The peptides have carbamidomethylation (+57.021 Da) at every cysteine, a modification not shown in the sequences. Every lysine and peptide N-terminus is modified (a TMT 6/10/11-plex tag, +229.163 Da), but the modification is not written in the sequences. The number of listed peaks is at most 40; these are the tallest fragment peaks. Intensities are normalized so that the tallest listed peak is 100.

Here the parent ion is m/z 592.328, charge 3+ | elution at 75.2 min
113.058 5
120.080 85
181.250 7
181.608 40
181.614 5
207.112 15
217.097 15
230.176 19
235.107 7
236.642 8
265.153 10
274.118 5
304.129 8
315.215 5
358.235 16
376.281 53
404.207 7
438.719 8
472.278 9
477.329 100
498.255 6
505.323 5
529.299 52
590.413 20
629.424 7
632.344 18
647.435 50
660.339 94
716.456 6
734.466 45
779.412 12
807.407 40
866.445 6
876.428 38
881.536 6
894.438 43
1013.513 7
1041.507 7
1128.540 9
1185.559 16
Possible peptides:
#1 QNGMFSFSGLTK (0.99)
PTMs: only the fixed ones | Elemental formula: C74[13C]8H129N17[15N]2O22S | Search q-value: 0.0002 | Protein: Aspartate aminotransferase (aspC, P00509) | Species: Escherichia coli | Neutral mass: 1773.962 Da
Identified fragments:
113.058 5 <?>
120.080 85 <imm(F)>
181.250 7 <?>
181.608 40 <?>
181.614 5 <?>
207.112 15 <internal-FS-CO>
217.097 15 <?>
230.176 19 <?>
235.107 7 <internal-FS>
236.642 8 <?>
265.153 10 <?>
274.118 5 <?>
304.129 8 <?>
315.215 5 <y4-H2O²⁺>
358.235 16 <b1>
376.281 53 <y1>
404.207 7 <?>
438.719 8 <?>
472.278 9 <b2>
477.329 100 <y2>
498.255 6 <?>
505.323 5 <?>
529.299 52 <b3>
590.413 20 <y3>
629.424 7 <y4-H2O>
632.344 18 <a4>
647.435 50 <y4>
660.339 94 <b4>
716.456 6 <y5-H2O>
734.466 45 <y5>
779.412 12 <a5>
807.407 40 <b5>
866.445 6 <a6>
876.428 38 <b6-H2O>
881.536 6 <y6>
894.438 43 <b6>
1013.513 7 <a7>
1041.507 7 <b7>
1128.540 9 <b8>
1185.559 16 <b9>

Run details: The sample was taken from Escherichia coli. Conditions of this sample: strain: DH5-alpha; material: cell lysate digest; medium: LB broth. The sample was digested using trypsin. Instrument: Orbitrap Fusion, HCD.